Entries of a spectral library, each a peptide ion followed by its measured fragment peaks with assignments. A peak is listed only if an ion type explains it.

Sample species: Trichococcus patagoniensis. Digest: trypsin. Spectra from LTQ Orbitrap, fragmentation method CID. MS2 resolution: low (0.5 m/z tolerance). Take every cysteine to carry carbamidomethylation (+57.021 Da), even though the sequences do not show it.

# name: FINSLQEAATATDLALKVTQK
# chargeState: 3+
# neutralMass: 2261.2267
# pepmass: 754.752
# Ion m/z, INTENSITY, Ion
559.1, 3, y10++
575.2, 11, b5
680.7, 2, y13++
682.0, 3, b13++
686.3, 6, b6-NH3
715.9, 12, y14++
780.7, 11, y15++
835.9, 10, y16-NH3++ or y16-H2O++
844.3, 30, y16++
901.1, 19, y17++
944.4, 11, y18++ or b18++
993.0, 19, y19-NH3++ or y19-H2O++
1001.6, 100, y19++
//
ID confidence: almost certain, 99%

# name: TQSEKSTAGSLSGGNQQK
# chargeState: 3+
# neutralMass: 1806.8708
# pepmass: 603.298
# Ion m/z, INTENSITY, Ion
230.1, 7, b2
275.1, 7, y2
359.6, 9, y7++
489.1, 15, b10++
523.9, 8, y11++
536.7, 82, b11-H2O++
545.5, 76, b11++
580.1, 61, b12-H2O++
589.2, 100, b12++
617.9, 13, y13++ or b13++
631.2, 71, y6
632.2, 10, y6 iso1
637.7, 11, b14-NH3++ or b14-H2O++
703.2, 10, b15++
718.5, 68, y7
746.2, 7, y15++
767.4, 18, b16++
789.8, 28, y16++
822.1, 7, b17-H2O++
831.3, 68, y8
959.4, 8, b10-H2O
1090.4, 11, b11
//
ID confidence: almost certain, 99%

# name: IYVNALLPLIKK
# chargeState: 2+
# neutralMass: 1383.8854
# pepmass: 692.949
# Ion m/z, INTENSITY, Ion
276.8, 22, b2
376.0, 9, b3
448.0, 9, y8++
462.0, 15, a4
505.1, 12, y9++
533.1, 6, a5
543.3, 8, b5-H2O
544.1, 8, b5-NH3
555.0, 94, y10++
561.0, 20, b5
561.9, 6, b5 iso1
598.3, 78, y5
599.4, 10, y5 iso1
636.5, 45, y11++
657.1, 23, b6-NH3
674.1, 40, b6
683.8, 12, precursor-H2O++
711.3, 63, y6
712.2, 9, y6 iso1
770.2, 22, b7-NH3
771.1, 11, b7-NH3 iso1
787.0, 14, b7
824.4, 78, y7
895.4, 48, y8
992.5, 18, y9-NH3
997.2, 16, b9
1009.3, 100, y9
1010.4, 25, y9 iso1
1091.5, 10, y10-NH3
1092.6, 14, b10-H2O
//
ID confidence: almost certain, 99%